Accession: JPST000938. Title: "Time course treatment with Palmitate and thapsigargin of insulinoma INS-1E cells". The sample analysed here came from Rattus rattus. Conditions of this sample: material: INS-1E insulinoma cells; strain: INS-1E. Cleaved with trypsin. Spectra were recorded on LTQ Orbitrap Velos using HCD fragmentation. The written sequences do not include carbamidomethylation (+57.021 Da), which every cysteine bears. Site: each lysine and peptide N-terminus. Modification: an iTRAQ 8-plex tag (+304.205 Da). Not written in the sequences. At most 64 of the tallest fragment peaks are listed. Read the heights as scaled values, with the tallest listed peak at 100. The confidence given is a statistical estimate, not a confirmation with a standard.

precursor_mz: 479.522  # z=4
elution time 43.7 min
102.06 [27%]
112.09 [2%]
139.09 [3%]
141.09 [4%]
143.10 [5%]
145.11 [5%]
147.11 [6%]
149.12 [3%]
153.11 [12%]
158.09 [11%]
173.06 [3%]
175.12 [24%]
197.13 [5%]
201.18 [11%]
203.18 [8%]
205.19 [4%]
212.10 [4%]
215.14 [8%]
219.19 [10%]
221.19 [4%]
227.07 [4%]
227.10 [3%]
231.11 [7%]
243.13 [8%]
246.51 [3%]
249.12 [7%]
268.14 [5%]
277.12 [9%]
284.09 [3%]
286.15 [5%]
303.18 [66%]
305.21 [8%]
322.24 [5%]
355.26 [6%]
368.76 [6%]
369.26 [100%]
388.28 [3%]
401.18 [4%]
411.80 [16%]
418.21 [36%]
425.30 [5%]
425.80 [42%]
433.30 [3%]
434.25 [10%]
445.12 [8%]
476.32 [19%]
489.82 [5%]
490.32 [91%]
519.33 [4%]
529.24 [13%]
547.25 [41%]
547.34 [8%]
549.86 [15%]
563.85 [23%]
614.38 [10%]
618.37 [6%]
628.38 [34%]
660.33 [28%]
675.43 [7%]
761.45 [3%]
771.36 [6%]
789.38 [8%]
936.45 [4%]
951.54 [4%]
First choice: KLEFELEDGAR, probability 99%
Mods: only the fixed ones; Molecular formula: C71[13C]14H139N21[15N]2O26; Theoretical neutral mass: 1914.0672 Da; Matched intensity: 71%; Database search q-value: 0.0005; From protein: ATP synthase subunit C lysine N-methyltransferase (Atpsckmt, D3ZLY0); Position in protein: 167-177
Interpreted peaks: y1 175.12, y3 303.18, y4 418.21, y5 547.25, y6 660.33, y7 789.38, y8 936.45, b1^2 369.26, b2^2 425.80, b3^2 490.32, b4^2 563.85, b5^2 628.38, y1-NH3 158.09, y3-NH3 286.15, y4-NH3 401.18, y5-H2O 529.24, y7-H2O 771.36, internal-DG 173.06, internal-LE-CO 215.14, internal-LE 243.13, internal-EF-CO 249.12, internal-EF 277.12, imm(E) 102.06, imm(R-NH3) 112.09, tag ion 305.21